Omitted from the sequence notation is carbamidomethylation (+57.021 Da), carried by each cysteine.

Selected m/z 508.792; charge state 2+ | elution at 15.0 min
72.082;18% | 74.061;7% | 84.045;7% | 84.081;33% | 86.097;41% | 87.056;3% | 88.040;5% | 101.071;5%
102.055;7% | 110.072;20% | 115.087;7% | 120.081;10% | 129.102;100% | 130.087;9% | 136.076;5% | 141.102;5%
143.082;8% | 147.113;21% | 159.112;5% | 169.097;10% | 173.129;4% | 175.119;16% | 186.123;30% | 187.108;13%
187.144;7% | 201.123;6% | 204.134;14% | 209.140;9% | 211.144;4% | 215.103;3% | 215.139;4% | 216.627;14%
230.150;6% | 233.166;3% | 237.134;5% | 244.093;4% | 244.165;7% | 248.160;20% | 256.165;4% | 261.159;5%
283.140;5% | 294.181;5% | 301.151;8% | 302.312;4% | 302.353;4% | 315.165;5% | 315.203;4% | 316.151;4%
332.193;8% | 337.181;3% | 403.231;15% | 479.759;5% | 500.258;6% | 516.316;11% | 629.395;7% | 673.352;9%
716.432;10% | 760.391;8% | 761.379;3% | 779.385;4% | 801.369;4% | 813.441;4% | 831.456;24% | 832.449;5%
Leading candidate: GKDSLLAQGK
Estimated probability: 99%
Close rivals: -
PTMs: none; Theoretical neutral mass: 1015.5662 Da; Matched intensity: 59%; Backbone bonds with an ion: 8 of 9; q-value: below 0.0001; Protein match: LSU ribosomal protein L44E (QR46_4251, A0A132NNX2); Protein positions: 29-38
Annotation:
72.082;18% = none | 74.061;7% = none | 84.045;7% = immonium Q-17 | 84.081;33% = immonium K-17 | 86.097;41% = immonium L/I | 87.056;3% = none | 88.040;5% = immonium D | 101.071;5% = immonium Q
102.055;7% = none | 110.072;20% = none | 115.087;7% = none | 120.081;10% = none | 129.102;100% = y1-18 | 130.087;9% = y1-17 | 136.076;5% = none | 141.102;5% = none
143.082;8% = none | 147.113;21% = y1 | 159.112;5% = none | 169.097;10% = b2-17 | 173.129;4% = none | 175.119;16% = none | 186.123;30% = b2 | 187.108;13% = y2-17
187.144;7% = none | 201.123;6% = none | 204.134;14% = y2 | 209.140;9% = none | 211.144;4% = none | 215.103;3% = none | 215.139;4% = none | 216.627;14% = none
230.150;6% = none | 233.166;3% = none | 237.134;5% = none | 244.093;4% = none | 244.165;7% = none | 248.160;20% = none | 256.165;4% = none | 261.159;5% = none
283.140;5% = b3-18 | 294.181;5% = none | 301.151;8% = b3 | 302.312;4% = none | 302.353;4% = none | 315.165;5% = y3-17 | 315.203;4% = y6^2+ | 316.151;4% = internal DSL
332.193;8% = y3 | 337.181;3% = none | 403.231;15% = y4 | 479.759;5% = none | 500.258;6% = none | 516.316;11% = y5 | 629.395;7% = y6 | 673.352;9% = none
716.432;10% = y7 | 760.391;8% = none | 761.379;3% = none | 779.385;4% = none | 801.369;4% = none | 813.441;4% = b8 | 831.456;24% = y8 | 832.449;5% = none

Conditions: organism=Giardia duodenalis assemblage B. Sample details: strain: WBC6; material: trophozoites; genotype: wild type (untransfected); medium: modified TYI-S-33. Digest: trypsin. The instrument was Q Exactive HF, and the fragmentation method was HCD.